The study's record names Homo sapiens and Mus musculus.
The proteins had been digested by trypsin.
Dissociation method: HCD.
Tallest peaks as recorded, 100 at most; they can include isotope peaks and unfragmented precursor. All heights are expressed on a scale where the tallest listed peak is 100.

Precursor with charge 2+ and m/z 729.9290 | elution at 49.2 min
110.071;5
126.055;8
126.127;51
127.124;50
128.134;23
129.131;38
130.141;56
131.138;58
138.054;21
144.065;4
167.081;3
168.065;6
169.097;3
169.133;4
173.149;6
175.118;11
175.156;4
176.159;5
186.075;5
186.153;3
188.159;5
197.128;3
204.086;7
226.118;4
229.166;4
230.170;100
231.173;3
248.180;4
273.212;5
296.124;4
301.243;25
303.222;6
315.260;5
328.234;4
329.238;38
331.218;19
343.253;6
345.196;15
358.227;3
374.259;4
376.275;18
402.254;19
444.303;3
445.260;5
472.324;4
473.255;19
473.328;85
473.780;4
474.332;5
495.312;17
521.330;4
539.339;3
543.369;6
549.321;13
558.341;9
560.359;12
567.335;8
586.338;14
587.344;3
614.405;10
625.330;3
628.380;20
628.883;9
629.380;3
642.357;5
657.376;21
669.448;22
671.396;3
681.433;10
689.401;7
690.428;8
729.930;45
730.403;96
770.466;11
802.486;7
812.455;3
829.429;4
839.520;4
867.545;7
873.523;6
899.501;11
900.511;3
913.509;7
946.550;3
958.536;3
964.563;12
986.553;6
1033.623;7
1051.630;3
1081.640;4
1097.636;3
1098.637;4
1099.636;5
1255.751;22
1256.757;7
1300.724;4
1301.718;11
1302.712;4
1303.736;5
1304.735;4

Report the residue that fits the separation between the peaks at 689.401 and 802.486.
Gap of 113.085 observed, consistent with residue mass 113.084 for leucine or isoleucine (L/I).

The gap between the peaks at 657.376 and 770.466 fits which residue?
The interval measures 113.090 and matches leucine or isoleucine (L/I), residue mass 113.084.

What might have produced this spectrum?
[TMT6plex]-DQLALESPK[TMT6plex] - 99%

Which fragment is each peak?
376.275 [y1]; 473.328 [y2]; 560.359 [y3]; 689.401 [y4]; 802.486 [y5]; 873.523 [y6]; 345.196 [b1]; 473.255 [b2]; 586.338 [b3]; 657.376 [b4]; 770.466 [b5]; 899.501 [b6]; 671.396 [y4-H2O]; 1097.636 [y8-NH3]; 549.321 [y8-NH3^2+]; 445.260 [a2]; 558.341 [a3]; 629.380 [a4]; 729.930 [parent^2+]; 230.170 [cleaved tag]; 126.127 [tag reporter]; 127.124 [tag reporter]; 128.134 [tag reporter]; 129.131 [tag reporter]; 130.141 [tag reporter]; 131.138 [tag reporter]; 231.173 [cleaved tag 13C]; 474.332 [y2 13C]; 587.344 [b3 13C]; 900.511 [b6 13C]; 1098.637 [y8-NH3 13C]; 1099.636 [y8-NH3 13C2]

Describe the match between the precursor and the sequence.
Referenced to the computed m/z of 729.9320, the error is -4.2 ppm.

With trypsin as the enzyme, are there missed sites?
No, none.